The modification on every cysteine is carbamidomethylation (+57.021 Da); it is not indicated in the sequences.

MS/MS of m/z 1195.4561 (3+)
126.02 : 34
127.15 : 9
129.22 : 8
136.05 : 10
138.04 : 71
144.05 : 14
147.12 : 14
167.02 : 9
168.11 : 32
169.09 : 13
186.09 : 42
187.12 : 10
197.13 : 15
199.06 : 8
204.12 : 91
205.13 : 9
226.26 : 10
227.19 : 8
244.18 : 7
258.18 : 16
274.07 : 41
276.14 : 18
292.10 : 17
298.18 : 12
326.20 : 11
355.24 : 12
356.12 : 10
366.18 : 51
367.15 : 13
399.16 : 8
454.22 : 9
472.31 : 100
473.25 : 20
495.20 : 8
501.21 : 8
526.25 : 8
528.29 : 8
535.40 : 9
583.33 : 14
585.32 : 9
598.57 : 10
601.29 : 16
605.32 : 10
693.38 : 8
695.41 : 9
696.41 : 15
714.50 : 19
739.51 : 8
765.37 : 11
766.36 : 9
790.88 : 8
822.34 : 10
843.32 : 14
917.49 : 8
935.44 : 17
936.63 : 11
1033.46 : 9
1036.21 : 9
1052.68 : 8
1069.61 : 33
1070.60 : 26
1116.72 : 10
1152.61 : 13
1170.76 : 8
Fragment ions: none made
Leading candidate: no confident match
Measured neutral mass: 3583.346 Da

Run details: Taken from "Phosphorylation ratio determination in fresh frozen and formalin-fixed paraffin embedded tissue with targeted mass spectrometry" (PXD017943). The sample originates from Homo sapiens. Recorded for this sample: material: fresh frozen brain tissue; clinical group: normal brain. Which instrument? Orbitrap Fusion Lumos. MS2 resolution: low (0.5 m/z tolerance).